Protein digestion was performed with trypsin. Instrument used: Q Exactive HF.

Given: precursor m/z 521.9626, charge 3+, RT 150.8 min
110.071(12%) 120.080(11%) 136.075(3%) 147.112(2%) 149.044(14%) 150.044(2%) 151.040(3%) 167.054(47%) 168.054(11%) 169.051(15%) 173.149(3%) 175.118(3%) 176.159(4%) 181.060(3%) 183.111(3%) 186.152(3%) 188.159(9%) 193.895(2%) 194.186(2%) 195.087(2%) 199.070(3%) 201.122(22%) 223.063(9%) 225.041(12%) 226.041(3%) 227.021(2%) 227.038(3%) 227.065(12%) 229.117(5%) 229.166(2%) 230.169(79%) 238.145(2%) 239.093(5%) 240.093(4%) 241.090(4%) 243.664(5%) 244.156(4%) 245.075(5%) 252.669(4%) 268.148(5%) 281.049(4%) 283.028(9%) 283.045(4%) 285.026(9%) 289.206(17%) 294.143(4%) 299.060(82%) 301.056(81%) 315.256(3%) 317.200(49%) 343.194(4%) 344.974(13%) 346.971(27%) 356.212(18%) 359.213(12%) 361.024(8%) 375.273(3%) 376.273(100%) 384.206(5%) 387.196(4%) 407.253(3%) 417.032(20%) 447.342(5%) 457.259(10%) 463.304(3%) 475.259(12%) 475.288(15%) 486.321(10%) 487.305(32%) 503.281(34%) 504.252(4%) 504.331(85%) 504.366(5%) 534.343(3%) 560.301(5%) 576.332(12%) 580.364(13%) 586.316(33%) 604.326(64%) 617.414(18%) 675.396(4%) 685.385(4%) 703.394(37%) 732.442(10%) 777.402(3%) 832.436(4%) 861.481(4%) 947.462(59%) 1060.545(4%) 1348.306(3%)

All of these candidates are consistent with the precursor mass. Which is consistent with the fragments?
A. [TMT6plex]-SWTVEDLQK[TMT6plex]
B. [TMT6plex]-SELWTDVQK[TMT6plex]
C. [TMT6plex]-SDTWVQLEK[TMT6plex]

Candidate A. A count of matched b and y ions gives 13 for A, 6 for B and 2 for C.

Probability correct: 0.99
Peak assignments: 183.111 -> internal TV-H2O, 201.122 -> internal TV, 227.065 -> internal ED-H2O, 229.117 -> internal VE, 230.169 -> tag ion, 244.156 -> y2-NH3^2, 245.075 -> internal ED, 252.669 -> y2^2, 289.206 -> a1, 317.200 -> b1, 376.273 -> y1, 475.288 -> a2, 486.321 -> y2-H2O, 487.305 -> y2-NH3, 503.281 -> b2, 504.331 -> y2, 576.332 -> a3, 586.316 -> b3-H2O, 604.326 -> b3, 617.414 -> y3, 675.396 -> a4, 685.385 -> b4-H2O, 703.394 -> b4, 732.442 -> y4, 832.436 -> b5, 861.481 -> y5, 947.462 -> b6, 1060.545 -> b7